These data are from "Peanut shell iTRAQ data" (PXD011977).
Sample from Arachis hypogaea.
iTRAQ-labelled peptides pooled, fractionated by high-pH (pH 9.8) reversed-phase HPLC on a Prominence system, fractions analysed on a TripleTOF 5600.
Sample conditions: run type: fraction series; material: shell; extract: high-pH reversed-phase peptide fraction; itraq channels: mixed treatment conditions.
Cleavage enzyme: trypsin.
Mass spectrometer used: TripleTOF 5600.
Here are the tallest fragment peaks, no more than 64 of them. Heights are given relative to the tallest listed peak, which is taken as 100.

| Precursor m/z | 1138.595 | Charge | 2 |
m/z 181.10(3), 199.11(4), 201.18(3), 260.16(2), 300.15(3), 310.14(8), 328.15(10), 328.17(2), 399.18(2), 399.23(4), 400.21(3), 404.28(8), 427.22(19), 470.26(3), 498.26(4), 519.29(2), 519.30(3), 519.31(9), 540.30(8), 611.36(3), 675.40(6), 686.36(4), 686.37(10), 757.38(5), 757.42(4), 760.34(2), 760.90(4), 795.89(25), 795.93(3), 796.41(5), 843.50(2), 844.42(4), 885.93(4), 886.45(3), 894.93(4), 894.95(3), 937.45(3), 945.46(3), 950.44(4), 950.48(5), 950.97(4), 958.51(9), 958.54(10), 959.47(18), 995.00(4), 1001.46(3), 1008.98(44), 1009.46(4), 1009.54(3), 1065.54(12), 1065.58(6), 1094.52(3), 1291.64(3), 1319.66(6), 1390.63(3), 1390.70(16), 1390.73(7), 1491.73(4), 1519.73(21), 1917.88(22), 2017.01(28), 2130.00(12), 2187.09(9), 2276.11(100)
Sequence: (+304.21)-VDRPADETMAEAPTEVIGA
Confidence: 0.99
Mods: an iTRAQ 8-plex tag on the N-terminus
Elemental formula: C89[13C]7H158N25[15N]O35S
Bond coverage: 15 of 18
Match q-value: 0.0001
Precursor neutral mass: 2275.175 Da
Order not fixed by the main ion series: P4-A5, E7-M9
Assigned peaks: internal PT (199.11); y3 (260.16); b1 (404.28); internal PTEV (427.22); y5-H2O (470.26); b2 (519.31); internal PTEVI (540.30); b3 (675.40); y7 (686.37); y8 (757.42); b12++ (795.89); b5 (843.50); b13++ (844.42); b14-H2O++ (885.93); y9 (886.45); b14++ (894.95); b15-NH3++ (950.97); b6 (958.54); b15++ (959.47); b16++ (1008.98); b17++ (1065.54); b9 (1319.66); b10 (1390.70); b11 (1519.73); b15 (1917.88); b16 (2017.01); b18 (2187.09)